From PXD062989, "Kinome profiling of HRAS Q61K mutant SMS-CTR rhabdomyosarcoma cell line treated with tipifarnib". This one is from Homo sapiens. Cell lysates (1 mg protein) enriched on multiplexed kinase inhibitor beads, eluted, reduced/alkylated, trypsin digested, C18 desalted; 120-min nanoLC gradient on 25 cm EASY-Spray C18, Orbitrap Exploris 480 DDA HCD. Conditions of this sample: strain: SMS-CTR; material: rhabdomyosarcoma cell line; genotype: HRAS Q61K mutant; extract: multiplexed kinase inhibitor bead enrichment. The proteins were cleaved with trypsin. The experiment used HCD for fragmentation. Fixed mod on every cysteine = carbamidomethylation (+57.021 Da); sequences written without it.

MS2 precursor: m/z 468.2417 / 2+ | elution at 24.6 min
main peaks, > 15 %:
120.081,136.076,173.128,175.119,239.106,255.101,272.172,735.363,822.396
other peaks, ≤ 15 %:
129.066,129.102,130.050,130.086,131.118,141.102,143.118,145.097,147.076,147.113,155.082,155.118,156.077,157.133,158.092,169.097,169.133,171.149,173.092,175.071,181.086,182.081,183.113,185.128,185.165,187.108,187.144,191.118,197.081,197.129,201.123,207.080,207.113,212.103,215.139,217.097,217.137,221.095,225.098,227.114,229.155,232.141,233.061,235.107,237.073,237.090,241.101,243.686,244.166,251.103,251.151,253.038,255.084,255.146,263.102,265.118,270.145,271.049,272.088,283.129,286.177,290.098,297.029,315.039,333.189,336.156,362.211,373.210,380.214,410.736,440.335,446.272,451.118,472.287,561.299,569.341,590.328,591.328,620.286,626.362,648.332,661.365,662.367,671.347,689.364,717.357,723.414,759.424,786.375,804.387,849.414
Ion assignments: 175.119: y1; 232.141: y2; 333.189: y3; 446.272: y4; 561.299: y5; 648.332: y6; 735.363: y7; 822.396: y8; 201.123: b2; 158.092: y1-NH3; 717.357: y7-H2O; 804.387: y8-H2O; 183.113: b2-H2O; 270.145: b3-H2O; 173.128: a2; 272.088: internal SSD-H2O; 290.098: internal SSD
Candidate peptides:
1) ISSSDLTGR (99%)
Mass error: -3.3 ppm
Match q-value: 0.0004
Protein: Casein kinase I isoform delta (CSNK1D, P48730)
Residues: 381-389
Protein's organism: Homo sapiens
Cleavage: one end was not made by the enzyme